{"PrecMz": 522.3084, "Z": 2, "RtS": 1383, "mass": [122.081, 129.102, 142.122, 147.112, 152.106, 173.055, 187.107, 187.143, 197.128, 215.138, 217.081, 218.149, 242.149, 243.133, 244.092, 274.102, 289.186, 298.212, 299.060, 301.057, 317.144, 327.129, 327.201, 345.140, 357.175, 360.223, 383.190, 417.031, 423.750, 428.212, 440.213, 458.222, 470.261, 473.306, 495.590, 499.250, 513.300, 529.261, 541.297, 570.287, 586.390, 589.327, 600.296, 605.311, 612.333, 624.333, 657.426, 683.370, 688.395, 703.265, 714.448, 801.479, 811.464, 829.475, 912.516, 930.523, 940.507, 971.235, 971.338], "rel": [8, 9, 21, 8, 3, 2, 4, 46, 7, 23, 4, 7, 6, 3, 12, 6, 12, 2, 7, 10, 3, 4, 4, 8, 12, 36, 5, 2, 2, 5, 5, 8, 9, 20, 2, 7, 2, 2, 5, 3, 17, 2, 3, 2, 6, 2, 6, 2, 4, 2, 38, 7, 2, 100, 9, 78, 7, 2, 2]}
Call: ITDGALIAAAK (99%)
Theoretical neutral mass: 1042.6023 Da | Error: -0.0 ppm | Bonds covered: 10 of 10 | Protein's organism: Spironucleus salmonicida | Residues whose order the peaks leave open: none
Peak labels:
m/z 129.102: y_1-18
m/z 147.112: y_1
m/z 173.055: internal DG
m/z 187.143: a_2
m/z 197.128: b_2-18
m/z 215.138: b_2
m/z 217.081: internal TD
m/z 218.149: y_2
m/z 242.149: internal GAL
m/z 244.092: internal DGA
m/z 274.102: internal TDG
m/z 289.186: y_3
m/z 298.212: internal ALI
m/z 327.201: internal IAAA
m/z 345.140: internal TDGA
m/z 357.175: internal DGAL
m/z 360.223: y_4
m/z 440.213: b_5-18
m/z 458.222: b_5
m/z 473.306: y_5
m/z 513.300: prec-18^2+
m/z 586.390: y_6
m/z 657.426: y_7
m/z 714.448: y_8
m/z 811.464: y_9-18
m/z 829.475: y_9
m/z 912.516: y_10-18
m/z 930.523: y_10

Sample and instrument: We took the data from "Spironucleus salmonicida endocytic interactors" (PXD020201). Organism of origin: Spironucleus salmonicida. Conditions of this sample: extract: native anti-HA co-immunoprecipitation eluate. Protease used: trypsin. Note that the instrument was Orbitrap Fusion Lumos.